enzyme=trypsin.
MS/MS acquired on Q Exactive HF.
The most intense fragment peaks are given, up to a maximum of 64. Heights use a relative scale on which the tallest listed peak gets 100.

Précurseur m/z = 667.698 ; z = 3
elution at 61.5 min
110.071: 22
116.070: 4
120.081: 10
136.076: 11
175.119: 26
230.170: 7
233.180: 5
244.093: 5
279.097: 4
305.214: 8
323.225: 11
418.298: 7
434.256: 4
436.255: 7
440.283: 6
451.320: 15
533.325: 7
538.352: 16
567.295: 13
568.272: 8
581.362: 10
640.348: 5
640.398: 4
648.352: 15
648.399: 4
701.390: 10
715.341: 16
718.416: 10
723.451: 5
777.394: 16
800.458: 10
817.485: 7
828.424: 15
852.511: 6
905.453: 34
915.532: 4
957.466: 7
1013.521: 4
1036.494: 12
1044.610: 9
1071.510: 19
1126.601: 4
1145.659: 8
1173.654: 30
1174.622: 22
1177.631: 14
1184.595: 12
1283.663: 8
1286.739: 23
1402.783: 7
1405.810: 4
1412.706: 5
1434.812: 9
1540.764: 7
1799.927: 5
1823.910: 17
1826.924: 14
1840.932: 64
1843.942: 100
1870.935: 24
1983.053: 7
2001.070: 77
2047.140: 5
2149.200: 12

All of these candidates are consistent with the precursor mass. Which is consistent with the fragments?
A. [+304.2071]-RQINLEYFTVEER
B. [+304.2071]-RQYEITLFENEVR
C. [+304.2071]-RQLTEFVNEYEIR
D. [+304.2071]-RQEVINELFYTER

Which one? D, [+304.2071]-RQEVINELFYTER. Matched b and y fragment ions: 3 for A, 3 for B, 3 for C and 15 for D.

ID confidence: 99%
Peak annotations: y1 at 175.119 | y4 at 568.272 | y5 at 715.341 | y6 at 828.424 | y7 at 957.466 | y8 at 1071.510 | y9 at 1184.595 | y10 at 1283.663 | y11 at 1412.706 | y12 at 1540.764 | b3 at 718.416 | b4 at 817.485 | b6 at 1044.610 | b7 at 1173.654 | b8 at 1286.739 | b3-NH3 at 701.390 | b4-NH3 at 800.458 | a7 at 1145.659 | parent at 2001.070 | immonium F at 120.081 | immonium Y at 136.076 | intact tag at 305.214